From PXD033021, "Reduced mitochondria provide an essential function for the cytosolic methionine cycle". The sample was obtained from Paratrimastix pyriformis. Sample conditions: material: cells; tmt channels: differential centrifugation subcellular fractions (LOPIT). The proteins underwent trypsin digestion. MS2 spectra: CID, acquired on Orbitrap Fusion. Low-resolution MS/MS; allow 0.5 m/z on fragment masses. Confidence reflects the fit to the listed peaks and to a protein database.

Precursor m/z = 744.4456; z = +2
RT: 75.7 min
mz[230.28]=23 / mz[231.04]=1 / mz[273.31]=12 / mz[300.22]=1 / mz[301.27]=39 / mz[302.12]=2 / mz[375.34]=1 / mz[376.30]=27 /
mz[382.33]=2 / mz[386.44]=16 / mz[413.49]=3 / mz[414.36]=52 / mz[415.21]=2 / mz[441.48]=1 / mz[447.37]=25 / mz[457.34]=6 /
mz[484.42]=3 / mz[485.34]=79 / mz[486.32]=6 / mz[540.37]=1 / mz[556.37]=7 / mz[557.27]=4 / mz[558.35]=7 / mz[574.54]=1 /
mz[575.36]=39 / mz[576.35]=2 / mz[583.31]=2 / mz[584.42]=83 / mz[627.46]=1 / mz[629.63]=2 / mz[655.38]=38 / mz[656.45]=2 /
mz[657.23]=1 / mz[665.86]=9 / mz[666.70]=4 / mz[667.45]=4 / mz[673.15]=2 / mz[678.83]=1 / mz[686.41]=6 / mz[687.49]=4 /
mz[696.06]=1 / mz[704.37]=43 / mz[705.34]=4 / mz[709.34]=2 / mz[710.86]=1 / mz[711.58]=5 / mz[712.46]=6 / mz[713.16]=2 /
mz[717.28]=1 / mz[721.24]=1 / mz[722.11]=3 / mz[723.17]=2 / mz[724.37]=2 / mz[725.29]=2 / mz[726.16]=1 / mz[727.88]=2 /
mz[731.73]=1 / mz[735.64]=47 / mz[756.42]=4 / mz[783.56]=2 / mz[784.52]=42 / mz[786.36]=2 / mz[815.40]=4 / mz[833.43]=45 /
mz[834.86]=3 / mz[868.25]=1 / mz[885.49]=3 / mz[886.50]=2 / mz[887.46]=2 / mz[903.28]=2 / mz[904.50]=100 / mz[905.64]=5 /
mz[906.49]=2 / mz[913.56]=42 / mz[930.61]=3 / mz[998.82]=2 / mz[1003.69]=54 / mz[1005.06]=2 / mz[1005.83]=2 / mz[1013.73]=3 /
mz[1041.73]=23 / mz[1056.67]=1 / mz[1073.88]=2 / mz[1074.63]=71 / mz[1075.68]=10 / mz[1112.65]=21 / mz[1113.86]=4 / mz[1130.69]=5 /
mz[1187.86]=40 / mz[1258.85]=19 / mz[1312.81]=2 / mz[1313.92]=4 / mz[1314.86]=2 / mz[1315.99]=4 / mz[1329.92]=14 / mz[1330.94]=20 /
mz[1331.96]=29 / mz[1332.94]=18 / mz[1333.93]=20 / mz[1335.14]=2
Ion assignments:
376.30: y1
447.37: y2
575.36: y3
704.37: y4
833.43: y5
904.50: y6
1003.69: y7
1074.63: y8
1187.86: y9
301.27: b1
414.36: b2
485.34: b3
584.42: b4
655.38: b5
784.52: b6
913.56: b7
1041.73: b8
1112.65: b9
558.35: y3-NH3
686.41: y4-H2O
815.40: y5-H2O
273.31: a1
386.44: a2
457.34: a3
556.37: a4
735.64: precursor-H2O^2
415.21: b2+i
486.32: b3+i
576.35: y3+i
656.45: b5+i
705.34: y4+i
905.64: y6+i
1075.68: y8+i
Interpretation: [TMT6plex]-AIAVAEEQAK[TMT6plex] (prob. 0.99)
Formula: C60[13C]8H116N14[15N]2O20
Theoretical neutral mass: 1486.8761 Da
Mass error: +0.4 ppm
Explained intensity: 78%
Bond coverage: 9 of 9
From protein: Cyclin-dependent kinases regulatory subunit (PAPYR_8119, A0ABQ8UDX3)
Protein positions: 89-98
Taxon: Paratrimastix pyriformis
Measured neutral mass: 1486.877 Da
Residues whose order the peaks leave open: none